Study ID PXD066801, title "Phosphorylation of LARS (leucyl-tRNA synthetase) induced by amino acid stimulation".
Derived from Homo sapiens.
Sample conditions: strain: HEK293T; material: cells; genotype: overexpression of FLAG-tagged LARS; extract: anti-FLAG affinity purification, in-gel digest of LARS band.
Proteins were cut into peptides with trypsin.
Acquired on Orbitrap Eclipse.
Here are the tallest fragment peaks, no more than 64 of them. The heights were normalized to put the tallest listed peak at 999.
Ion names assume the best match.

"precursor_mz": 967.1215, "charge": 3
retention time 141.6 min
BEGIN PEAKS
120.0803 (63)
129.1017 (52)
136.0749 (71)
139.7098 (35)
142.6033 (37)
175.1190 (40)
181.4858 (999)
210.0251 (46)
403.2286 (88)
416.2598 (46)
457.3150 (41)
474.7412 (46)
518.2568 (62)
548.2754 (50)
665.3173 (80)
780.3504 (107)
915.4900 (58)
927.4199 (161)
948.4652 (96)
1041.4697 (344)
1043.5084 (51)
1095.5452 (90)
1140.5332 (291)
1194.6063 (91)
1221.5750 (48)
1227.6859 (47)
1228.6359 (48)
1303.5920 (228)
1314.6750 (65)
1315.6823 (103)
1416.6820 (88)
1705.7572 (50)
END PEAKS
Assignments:
* 120.0803 = imm F
* 129.1017 = y1-H2O
* 136.0749 = imm Y
* 403.2286 = y4
* 474.7412 = b8(2+)
* 518.2568 = y5
* 548.2754 = b9(2+)
* 665.3173 = y6
* 780.3504 = y7
* 927.4199 = y8
* 948.4652 = b8
* 1041.4697 = y9
* 1095.5452 = b9
* 1140.5332 = y10
* 1194.6063 = b10
* 1303.5920 = y11
* 1416.6820 = y12
* 1705.7572 = y14
Proposed peptide: TYKDPITEFVEC[Carbamidomethyl]LYVNFDFDGAQK
Conf.: 99%
Formula: C133H191N29O42S
Matched intensity: 55%
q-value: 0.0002
Precursor neutral mass: 2898.343 Da